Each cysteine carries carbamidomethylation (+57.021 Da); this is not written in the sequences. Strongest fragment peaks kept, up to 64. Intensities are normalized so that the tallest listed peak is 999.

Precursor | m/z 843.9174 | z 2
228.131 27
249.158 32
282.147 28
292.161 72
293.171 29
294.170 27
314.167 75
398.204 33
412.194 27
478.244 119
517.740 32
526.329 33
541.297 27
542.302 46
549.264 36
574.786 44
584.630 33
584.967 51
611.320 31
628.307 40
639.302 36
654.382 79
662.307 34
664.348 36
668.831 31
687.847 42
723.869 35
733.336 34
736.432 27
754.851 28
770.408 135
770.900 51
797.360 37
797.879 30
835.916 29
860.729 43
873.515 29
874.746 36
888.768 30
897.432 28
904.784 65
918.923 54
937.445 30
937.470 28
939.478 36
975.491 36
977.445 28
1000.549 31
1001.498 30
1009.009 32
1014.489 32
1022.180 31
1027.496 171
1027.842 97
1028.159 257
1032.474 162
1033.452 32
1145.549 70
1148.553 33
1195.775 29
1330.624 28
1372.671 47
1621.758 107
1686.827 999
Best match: EALVQLYAYCGFPR, 55%
Explained peaks:
228.131 27 unknown
249.158 32 unknown
282.147 28 unknown
292.161 72 unknown
293.171 29 unknown
294.170 27 unknown
314.167 75 b3
398.204 33 unknown
412.194 27 unknown
478.244 119 unknown
517.740 32 unknown
526.329 33 unknown
541.297 27 b5
542.302 46 unknown
549.264 36 unknown
574.786 44 unknown
584.630 33 unknown
584.967 51 unknown
611.320 31 unknown
628.307 40 unknown
639.302 36 unknown
654.382 79 b6
662.307 34 unknown
664.348 36 unknown
668.831 31 unknown
687.847 42 unknown
723.869 35 unknown
733.336 34 unknown
736.432 27 unknown
754.851 28 unknown
770.408 135 unknown
770.900 51 unknown
797.360 37 unknown
797.879 30 unknown
835.916 29 unknown
860.729 43 unknown
873.515 29 unknown
874.746 36 unknown
888.768 30 unknown
897.432 28 unknown
904.784 65 unknown
918.923 54 unknown
937.445 30 unknown
937.470 28 unknown
939.478 36 unknown
975.491 36 unknown
977.445 28 unknown
1000.549 31 unknown
1001.498 30 unknown
1009.009 32 unknown
1014.489 32 unknown
1022.180 31 unknown
1027.496 171 unknown
1027.842 97 unknown
1028.159 257 unknown
1032.474 162 unknown
1033.452 32 y8
1145.549 70 unknown
1148.553 33 unknown
1195.775 29 unknown
1330.624 28 unknown
1372.671 47 unknown
1621.758 107 unknown
1686.827 999 parent

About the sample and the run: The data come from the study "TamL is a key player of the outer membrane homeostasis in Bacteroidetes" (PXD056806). Sampled organism(s): Flavobacterium johnsoniae. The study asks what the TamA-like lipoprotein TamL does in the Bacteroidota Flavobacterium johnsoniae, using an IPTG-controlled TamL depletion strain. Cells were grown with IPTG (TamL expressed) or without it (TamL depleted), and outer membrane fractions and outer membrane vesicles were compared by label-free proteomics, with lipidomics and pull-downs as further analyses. Sample details: medium: CYE medium. Protease: trypsin. Note that the instrument was timsTOF Pro.